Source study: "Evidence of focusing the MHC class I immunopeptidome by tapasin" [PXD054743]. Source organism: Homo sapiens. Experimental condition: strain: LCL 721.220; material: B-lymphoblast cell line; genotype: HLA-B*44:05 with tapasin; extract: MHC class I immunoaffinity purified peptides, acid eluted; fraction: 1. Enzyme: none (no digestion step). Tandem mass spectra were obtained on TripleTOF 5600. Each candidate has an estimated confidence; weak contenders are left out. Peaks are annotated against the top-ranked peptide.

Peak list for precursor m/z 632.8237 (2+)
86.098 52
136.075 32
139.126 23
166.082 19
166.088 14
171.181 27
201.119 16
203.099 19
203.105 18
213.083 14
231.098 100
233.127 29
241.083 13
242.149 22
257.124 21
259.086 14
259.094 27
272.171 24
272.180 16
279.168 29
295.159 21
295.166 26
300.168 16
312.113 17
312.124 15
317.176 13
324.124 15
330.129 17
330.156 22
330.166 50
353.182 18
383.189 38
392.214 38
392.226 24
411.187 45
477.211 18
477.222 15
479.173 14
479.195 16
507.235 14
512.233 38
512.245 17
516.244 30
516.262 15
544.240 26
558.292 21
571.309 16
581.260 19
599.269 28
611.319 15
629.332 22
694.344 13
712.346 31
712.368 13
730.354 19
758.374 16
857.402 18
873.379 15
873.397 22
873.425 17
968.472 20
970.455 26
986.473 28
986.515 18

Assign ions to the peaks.
166.088 [y1], 279.168 [y2], 259.094 [b2], 330.129 [b3], 730.354 [b7], 986.473 [b9], 241.083 [b2-H2O], 312.124 [b3-H2O], 411.187 [b4-H2O], 512.233 [b5-H2O], 599.269 [b6-H2O], 712.346 [b7-H2O], 968.472 [b9-H2O], 231.098 [a2], 86.098 [immonium L/I]

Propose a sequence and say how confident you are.
EEAVTSIQQLF
Certainty: 99%
Not ruled out: none close

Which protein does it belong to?
DAP3-binding cell death enhancer 1 (DELE1, Q14154), residues 230 to 240.